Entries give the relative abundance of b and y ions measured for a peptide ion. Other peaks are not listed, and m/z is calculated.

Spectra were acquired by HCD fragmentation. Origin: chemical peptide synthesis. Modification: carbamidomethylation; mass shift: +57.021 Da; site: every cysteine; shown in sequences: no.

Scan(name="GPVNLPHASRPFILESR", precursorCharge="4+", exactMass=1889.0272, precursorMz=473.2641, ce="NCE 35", data=[(705.386,999,"y12++"),(588.330,478,"y10++"),(470.593,443,"y12+++"),(155.081,272,"b2+"),(656.860,215,"y11++"),(262.151,212,"y2+"),(438.242,187,"y11+++"),(579.325,172,"y15+++"),(175.119,156,"y1+"),(818.950,116,"y14++"),(552.812,95,"y9++"),(761.928,82,"y13++"),(546.302,78,"y14+++"),(504.278,73,"y4+"),(508.288,60,"y13+++"),(861.483,44,"y7+"),(391.194,44,"y3+"),(254.150,27,"b3+")])

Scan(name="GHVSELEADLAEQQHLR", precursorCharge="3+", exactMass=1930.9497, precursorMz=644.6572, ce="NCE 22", data=[(195.088,999,"b2+"),(294.156,670,"b3+"),(819.908,593,"y14++"),(869.442,571,"y15++"),(497.775,161,"y8++"),(175.119,149,"y1+"),(938.421,137,"b9+"),(810.422,130,"y6+"),(288.203,119,"y2+"),(425.262,116,"y3+"),(681.379,113,"y5+"),(881.459,111,"y7+"),(711.870,108,"y12++"),(553.320,103,"y4+"),(526.256,98,"b10++"),(469.714,86,"b9++"),(441.233,86,"y7++"),(776.392,84,"y13++"),(655.328,77,"y11++"),(561.775,76,"b11++"),(623.315,75,"b6+"),(590.807,74,"y10++"),(381.188,70,"b4+"),(510.231,66,"b5+"),(823.394,58,"b8+"),(752.357,58,"b7+"),(405.714,57,"y6++"),(555.289,52,"y9++"),(341.193,47,"y5++"),(822.884,47,"b15++"),(376.682,39,"b7++"),(879.426,38,"b16++"),(412.201,30,"b8++"),(1051.505,27,"b10+"),(994.543,27,"y8+"),(1122.543,23,"b11+"),(754.355,20,"b14++"),(1109.570,20,"y9+"),(1180.607,19,"y10+"),(690.326,16,"b13++"),(213.135,15,"y3++"),(1251.585,14,"b12+"),(277.164,10,"y4++"),(1309.650,7,"y11+"),(312.161,6,"b6++")])

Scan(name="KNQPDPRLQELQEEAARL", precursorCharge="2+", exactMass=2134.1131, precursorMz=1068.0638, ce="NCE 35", data=[(776.926,999,"y13++"),(583.283,121,"b5+"),(430.277,52,"y4+"),(559.320,39,"y5+"),(371.204,27,"b3+"),(929.505,26,"y8+"),(816.421,21,"y7+"),(1186.606,17,"y10+"),(1299.690,15,"y11+"),(243.145,12,"b2+"),(1058.548,11,"y9+"),(688.362,11,"y6+"),(1002.516,9,"b17++"),(288.203,9,"y2+"),(359.240,8,"y3+"),(1206.623,7,"b10+"),(836.437,7,"b7+"),(1004.016,5,"y17++"),(888.947,4,"b15++"),(853.429,4,"b14++"),(728.399,3,"y12++"),(1077.580,3,"b9+"),(882.966,3,"y15++"),(949.521,3,"b8+"),(788.908,3,"b13++"),(1552.844,2,"y13+"),(724.386,2,"b12++"),(603.815,2,"b10++"),(946.995,2,"y16++"),(468.257,2,"b4+"),(132.102,1,"y1+")])